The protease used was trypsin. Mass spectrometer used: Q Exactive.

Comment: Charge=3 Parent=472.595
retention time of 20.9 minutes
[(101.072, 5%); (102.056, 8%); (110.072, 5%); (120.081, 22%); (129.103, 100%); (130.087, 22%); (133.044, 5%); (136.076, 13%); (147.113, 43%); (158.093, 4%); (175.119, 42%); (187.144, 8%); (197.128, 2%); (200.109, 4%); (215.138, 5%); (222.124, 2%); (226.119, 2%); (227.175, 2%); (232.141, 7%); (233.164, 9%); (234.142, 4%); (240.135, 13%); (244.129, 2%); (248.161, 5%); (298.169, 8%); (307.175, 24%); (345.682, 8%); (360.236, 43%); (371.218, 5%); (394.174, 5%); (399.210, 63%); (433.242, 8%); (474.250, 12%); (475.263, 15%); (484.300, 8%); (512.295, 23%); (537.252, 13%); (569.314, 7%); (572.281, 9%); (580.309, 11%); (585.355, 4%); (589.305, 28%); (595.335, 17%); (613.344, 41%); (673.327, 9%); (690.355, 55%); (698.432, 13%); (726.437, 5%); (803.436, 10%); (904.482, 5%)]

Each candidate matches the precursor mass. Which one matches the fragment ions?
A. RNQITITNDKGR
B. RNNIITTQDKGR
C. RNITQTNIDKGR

It is A, RNQITITNDKGR. The number of matched b and y ions is 14 for A, 4 for B and 7 for C.

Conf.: 99%
Assignments: immonium Q at 101.07, y1-NH3 at 158.09, y1 at 175.12, int(IT-CO) at 187.14, int(IT-H2O) at 197.13, b3^2+ at 200.11, int(IT) at 215.14, y2 at 232.14, int(DK) at 244.13, b5-H2O^2+ at 298.17, b5^2+ at 307.18, y6^2+ at 345.68, y3 at 360.24, a3 at 371.22, b3 at 399.21, y4 at 475.26, a4 at 484.30, b4 at 512.30, y5-NH3 at 572.28, y5 at 589.31, b5-H2O at 595.34, b5 at 613.34, y6-NH3 at 673.33, y6 at 690.36, y7 at 803.44, y8 at 904.48